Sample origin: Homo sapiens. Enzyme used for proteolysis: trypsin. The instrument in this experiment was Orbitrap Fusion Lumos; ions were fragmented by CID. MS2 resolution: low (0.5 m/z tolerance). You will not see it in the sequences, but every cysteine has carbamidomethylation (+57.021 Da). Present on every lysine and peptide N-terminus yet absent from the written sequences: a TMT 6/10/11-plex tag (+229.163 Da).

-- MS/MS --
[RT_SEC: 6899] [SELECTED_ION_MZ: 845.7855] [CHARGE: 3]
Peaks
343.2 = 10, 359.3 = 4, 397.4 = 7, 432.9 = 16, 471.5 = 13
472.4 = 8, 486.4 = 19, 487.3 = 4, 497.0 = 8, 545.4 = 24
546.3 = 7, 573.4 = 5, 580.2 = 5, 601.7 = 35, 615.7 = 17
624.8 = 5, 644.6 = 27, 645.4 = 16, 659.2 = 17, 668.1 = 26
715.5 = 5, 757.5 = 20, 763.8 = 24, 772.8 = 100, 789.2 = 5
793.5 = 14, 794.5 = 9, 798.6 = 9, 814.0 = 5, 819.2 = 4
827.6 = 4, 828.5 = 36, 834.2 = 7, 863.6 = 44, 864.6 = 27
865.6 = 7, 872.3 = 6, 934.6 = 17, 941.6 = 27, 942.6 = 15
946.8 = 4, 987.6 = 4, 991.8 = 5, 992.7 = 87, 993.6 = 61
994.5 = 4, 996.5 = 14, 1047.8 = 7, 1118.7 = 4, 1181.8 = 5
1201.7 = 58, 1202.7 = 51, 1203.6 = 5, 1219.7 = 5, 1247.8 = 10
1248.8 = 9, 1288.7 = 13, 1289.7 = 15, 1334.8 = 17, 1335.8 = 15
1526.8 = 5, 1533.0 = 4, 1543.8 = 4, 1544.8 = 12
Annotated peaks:
* 545.4 = y4
* 715.5 = y6
* 941.6 = y8
* 471.5 = y8++
* 1201.7 = y10
* 601.7 = y10++
* 1288.7 = y11
* 1543.8 = y14
* 772.8 = y14++
* 872.3 = y16++
* 486.4 = b2
* 793.5 = b5
* 397.4 = b5++
* 432.9 = b6++
* 992.7 = b7
* 1247.8 = b10
* 1334.8 = b11
* 668.1 = b11++
* 946.8 = b16++
* 996.5 = b17++
* 1526.8 = y14-NH3
* 615.7 = b10-H2O++
* 659.2 = b11-H2O++
* 789.2 = b13-H2O++
* 644.6 = y5 or y11++
* 487.3 = b2 M+1
* 546.3 = y4 M+1
* 794.5 = b5 M+1
* 942.6 = y8 M+1
* 993.6 = b7 M+1
* 1202.7 = y10 M+1
* 1248.8 = b10 M+1
* 1335.8 = b11 M+1
Ranked matches: {"QQPPLAQPSASPYPEAVELQR": "99%"}
Modifications: only the fixed ones
Chemical formula: C110[13C]4H180N29[15N]O35
Calculated mass: 2534.3332 Da
Error: +0.6 ppm
Protein: ATP-dependent RNA helicase DHX33 (DHX33, Q9H6R0)
Position in protein: 51-71
Species: Homo sapiens
Observed mass: 2534.335 Da
Order not shown by the fragments: Q1-Q2, P3-L5, P8-A10, P12-Y13, P14-E15, E18-R21